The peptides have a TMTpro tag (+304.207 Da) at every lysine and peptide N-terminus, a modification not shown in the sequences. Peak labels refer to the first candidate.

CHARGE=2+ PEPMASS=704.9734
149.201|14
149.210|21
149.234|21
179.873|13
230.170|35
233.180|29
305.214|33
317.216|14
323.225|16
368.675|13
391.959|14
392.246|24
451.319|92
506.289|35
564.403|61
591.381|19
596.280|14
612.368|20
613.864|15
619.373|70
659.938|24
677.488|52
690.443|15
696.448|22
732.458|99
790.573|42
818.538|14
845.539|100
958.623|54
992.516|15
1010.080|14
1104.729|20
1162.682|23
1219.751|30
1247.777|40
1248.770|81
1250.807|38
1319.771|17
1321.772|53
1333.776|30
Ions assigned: tag ion at 305.214, b1 at 392.246, y1 at 451.319, b2 at 506.289, y2 at 564.403, a3 at 591.381, b3 at 619.373, y3 at 677.488, b4 at 732.458, y4 at 790.573, b5 at 845.539, b6 at 958.623
Interpretation: SNLLLLK
Conf.: 0.90
Lower-ranked matches: SNILILK [0.05]
I/L variants: identical fragment masses.
PTMs: only the fixed ones
Backbone bonds with an ion: 6 of 6
Neutral mass: 1407.932 Da

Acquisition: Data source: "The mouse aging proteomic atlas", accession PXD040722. The sample was taken from Mus musculus. The sample: strain: C57BL/6J; genotype: wild type; mixed in run: ages 6, 15, 24 and 30 months. Proteins were cut into peptides with trypsin. The instrument used was Orbitrap Fusion Lumos.